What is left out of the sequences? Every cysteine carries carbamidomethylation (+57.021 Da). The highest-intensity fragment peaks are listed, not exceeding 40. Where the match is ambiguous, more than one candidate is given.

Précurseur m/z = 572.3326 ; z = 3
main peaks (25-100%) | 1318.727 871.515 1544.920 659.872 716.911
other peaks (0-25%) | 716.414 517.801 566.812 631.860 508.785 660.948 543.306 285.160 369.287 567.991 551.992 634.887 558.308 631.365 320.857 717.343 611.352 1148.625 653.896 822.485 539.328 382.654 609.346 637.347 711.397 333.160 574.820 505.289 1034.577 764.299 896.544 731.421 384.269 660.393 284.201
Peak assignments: [(871.515, "y8"), (1034.577, "y9 +Y"), (517.801, "y9++"), (1148.625, "y10 +N"), (574.820, "y10++"), (631.365, "y11++ +I"), (1318.727, "y12 +G"), (659.872, "y12++"), (716.414, "y13++ +I"), (1544.920, "y14 +L"), (822.485, "y15++ +V"), (284.201, "b3 +AVL"), (508.785, "y9-H2O++"), (285.160, "internal GIN")]
ID: AVLIGINYPGTKAELR
Conf.: highly likely
Modifications: none
Elemental formula: C78H131N21O22
Monoisotopic mass: 1713.9778 Da
Explained intensity: 57%
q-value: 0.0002
Order not fixed by the main ion series: P9-R16

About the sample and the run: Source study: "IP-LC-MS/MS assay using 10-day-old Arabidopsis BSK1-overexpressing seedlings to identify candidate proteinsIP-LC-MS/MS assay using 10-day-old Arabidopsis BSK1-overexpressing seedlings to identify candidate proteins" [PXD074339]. Sample origin: Arabidopsis thaliana. Recorded for this sample: material: seedlings; time: 10 days; extract: anti-GFP immunoprecipitation. Cleavage enzyme: trypsin. Instrument = timsTOF Pro; fragmentation = CID.